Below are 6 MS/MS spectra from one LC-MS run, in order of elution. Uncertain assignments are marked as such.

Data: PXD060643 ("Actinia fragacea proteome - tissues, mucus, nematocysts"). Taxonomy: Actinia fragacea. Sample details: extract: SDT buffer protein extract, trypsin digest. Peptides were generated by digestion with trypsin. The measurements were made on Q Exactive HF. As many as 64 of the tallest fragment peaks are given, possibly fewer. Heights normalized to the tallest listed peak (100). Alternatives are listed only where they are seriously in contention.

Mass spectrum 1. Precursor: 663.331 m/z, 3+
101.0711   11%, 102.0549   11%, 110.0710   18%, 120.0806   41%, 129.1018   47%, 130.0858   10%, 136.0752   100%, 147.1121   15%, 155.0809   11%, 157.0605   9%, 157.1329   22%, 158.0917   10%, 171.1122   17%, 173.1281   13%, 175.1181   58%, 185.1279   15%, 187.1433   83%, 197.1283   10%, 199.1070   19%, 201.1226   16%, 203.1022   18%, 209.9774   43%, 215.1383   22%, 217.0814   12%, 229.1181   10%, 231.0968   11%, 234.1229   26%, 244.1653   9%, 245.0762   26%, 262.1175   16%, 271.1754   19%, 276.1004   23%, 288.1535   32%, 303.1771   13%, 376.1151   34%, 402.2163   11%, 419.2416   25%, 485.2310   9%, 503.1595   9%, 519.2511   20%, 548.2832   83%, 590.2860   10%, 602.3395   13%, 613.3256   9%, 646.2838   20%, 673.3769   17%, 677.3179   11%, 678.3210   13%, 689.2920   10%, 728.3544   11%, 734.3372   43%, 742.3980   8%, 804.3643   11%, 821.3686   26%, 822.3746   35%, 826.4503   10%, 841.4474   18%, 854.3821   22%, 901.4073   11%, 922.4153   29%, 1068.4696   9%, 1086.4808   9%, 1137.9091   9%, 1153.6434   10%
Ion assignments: none
Likeliest peptide: unidentified
Measured neutral mass: 1986.971 Da

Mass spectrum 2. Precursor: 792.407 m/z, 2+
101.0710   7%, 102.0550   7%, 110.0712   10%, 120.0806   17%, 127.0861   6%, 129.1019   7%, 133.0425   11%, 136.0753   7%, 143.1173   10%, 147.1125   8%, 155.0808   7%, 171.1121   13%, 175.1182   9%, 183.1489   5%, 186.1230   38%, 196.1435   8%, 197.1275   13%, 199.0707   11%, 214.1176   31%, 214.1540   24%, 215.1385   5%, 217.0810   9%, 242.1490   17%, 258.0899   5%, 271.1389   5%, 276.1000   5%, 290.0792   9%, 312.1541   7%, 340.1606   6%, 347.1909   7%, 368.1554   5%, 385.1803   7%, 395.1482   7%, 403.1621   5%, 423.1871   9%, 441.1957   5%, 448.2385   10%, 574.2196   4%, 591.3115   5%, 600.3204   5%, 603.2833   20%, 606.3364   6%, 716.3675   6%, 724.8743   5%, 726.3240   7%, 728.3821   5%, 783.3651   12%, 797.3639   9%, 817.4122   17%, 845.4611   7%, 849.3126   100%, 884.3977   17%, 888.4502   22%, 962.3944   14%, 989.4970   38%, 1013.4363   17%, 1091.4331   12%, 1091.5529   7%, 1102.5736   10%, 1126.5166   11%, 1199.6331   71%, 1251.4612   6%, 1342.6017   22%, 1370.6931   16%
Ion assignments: none
Likeliest peptide: unknown
Measured neutral mass: 1582.799 Da
Several fragments fit a peptide of similar m/z: QISELESAYDTAEK, charge 2, m/z 792.37; its peaks: 147.1125 y1, 242.1490 b2, 347.1909 y3, 448.2385 y4, 797.3639 y7, 884.3977 y8, 1013.4363 y9, 1342.6017 y12

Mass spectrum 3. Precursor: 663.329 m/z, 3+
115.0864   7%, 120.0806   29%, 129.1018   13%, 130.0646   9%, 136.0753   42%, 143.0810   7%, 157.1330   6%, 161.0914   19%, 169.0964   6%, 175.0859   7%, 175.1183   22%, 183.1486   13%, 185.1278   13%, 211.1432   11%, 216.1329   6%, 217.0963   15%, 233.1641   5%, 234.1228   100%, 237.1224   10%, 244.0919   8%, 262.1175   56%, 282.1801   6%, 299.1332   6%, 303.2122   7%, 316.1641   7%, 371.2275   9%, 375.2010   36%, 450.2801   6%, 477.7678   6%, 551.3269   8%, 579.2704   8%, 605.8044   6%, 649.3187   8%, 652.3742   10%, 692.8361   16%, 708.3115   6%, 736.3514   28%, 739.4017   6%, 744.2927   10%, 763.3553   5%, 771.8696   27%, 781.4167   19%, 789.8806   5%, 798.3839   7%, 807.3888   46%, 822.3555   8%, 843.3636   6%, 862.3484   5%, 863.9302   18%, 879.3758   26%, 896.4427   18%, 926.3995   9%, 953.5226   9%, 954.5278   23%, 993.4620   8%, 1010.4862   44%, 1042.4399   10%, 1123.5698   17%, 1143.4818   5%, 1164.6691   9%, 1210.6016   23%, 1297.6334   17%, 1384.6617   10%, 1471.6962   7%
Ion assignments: none
Likeliest peptide: no peptide assigned
Measured neutral mass: 1986.965 Da

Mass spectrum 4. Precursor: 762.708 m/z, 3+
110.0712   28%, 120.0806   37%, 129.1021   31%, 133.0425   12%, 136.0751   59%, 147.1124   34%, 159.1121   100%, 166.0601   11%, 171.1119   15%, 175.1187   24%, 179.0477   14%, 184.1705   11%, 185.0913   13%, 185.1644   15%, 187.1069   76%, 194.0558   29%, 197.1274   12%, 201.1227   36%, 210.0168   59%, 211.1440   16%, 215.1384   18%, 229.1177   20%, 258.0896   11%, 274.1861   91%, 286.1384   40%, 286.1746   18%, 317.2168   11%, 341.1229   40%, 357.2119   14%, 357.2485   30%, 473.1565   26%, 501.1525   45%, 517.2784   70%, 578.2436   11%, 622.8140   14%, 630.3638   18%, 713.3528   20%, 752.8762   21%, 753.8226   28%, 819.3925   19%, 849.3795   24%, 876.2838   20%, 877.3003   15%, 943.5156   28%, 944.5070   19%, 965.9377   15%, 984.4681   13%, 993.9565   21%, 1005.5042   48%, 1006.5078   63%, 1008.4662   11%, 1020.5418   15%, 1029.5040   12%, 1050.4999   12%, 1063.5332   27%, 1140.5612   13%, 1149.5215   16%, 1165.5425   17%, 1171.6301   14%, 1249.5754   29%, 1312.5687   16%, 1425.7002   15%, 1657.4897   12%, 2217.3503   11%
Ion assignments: none
Likeliest peptide: unassigned
Measured neutral mass: 2285.102 Da

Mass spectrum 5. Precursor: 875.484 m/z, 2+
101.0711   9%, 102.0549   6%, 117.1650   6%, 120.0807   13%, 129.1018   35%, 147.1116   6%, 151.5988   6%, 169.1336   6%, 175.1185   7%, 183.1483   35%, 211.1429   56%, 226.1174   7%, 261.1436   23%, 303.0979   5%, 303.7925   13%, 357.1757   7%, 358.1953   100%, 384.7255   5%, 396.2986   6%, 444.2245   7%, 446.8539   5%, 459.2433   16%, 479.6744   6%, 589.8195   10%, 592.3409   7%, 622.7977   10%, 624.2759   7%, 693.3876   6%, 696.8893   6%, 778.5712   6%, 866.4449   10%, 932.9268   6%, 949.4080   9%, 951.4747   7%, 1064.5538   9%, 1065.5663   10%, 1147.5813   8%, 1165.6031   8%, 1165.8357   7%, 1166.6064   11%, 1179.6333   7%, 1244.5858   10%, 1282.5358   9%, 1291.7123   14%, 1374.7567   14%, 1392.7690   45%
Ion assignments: none
Likeliest peptide: unassigned
Measured neutral mass: 1748.953 Da

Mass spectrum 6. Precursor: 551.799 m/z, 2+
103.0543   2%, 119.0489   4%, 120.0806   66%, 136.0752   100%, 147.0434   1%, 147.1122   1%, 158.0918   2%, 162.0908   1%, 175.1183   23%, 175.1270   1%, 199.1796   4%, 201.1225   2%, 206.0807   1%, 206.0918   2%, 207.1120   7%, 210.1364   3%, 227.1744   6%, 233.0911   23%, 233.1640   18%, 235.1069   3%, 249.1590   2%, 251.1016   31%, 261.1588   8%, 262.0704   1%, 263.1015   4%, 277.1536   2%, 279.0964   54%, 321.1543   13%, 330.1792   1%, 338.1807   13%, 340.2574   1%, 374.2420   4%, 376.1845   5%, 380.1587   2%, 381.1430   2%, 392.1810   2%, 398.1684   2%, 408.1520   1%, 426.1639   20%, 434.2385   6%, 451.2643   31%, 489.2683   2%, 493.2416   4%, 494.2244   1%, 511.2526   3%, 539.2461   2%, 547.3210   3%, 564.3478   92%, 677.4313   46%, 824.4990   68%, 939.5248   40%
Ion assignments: none
Likeliest peptide: unknown
Measured neutral mass: 1101.583 Da